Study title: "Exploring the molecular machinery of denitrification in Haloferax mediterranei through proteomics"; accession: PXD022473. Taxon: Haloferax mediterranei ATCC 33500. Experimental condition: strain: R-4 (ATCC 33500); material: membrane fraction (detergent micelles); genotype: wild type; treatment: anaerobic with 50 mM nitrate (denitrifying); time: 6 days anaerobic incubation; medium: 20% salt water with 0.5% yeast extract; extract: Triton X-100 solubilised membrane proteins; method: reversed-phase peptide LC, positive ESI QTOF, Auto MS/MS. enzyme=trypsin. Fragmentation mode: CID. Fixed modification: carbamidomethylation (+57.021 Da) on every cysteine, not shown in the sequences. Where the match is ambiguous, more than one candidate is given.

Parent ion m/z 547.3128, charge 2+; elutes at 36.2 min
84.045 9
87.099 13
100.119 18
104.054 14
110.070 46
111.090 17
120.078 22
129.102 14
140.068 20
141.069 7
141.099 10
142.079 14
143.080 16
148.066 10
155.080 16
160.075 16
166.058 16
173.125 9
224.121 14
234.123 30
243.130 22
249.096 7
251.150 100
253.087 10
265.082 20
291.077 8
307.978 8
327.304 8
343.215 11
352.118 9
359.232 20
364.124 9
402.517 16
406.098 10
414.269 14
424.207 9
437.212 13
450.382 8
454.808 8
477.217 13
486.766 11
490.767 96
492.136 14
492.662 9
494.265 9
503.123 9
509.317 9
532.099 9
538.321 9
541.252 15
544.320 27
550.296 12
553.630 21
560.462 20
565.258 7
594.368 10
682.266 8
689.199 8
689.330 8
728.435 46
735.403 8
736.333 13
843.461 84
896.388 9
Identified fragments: 544.320 is y5; 728.435 is y7; 843.461 is y8; 490.767 is y9++; 251.150 is b2; 437.212 is b4; 550.296 is b5; 110.070 is Imm-H
Candidate sequences:
#1 IHDAINAALR (99%)
Monoisotopic mass: 1092.6040 Da
Mass error: +6.4 ppm
Bonds covered: 5 of 9
Protein: DUF4040 domain-containing protein (nuoL, I3R3H6)
Location: 544-553
Protein's organism: Haloferax mediterranei
Measured neutral mass: 1092.611 Da